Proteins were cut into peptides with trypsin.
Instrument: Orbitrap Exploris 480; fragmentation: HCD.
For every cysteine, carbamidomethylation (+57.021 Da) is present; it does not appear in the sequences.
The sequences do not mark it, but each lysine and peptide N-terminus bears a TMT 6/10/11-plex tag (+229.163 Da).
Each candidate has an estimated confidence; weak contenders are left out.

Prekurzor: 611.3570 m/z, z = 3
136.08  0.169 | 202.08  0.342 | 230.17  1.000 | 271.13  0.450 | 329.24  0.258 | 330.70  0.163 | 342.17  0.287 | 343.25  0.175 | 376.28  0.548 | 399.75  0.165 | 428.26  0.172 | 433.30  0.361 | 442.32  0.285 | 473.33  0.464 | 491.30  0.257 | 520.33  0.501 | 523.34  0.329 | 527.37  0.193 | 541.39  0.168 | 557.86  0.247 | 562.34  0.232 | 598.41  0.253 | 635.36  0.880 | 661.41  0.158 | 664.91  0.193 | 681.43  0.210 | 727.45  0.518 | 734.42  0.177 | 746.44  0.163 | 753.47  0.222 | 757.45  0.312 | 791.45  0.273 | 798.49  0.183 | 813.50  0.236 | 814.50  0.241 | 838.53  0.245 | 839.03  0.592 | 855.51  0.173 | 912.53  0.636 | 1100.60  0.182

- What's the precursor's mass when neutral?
  (m/z − 1.00728) × 3 = 1831.049 Da.

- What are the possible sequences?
  IVVSQGLGDATADK (confidence 0.99)

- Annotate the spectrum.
  376.28 -> y1; 491.30 -> y2; 562.34 -> y3; 734.42 -> y5; 343.25 -> b1; 442.32 -> b2; 541.39 -> b3; 813.50 -> b6; 230.17 -> tag ion; 814.50 -> b6 isotope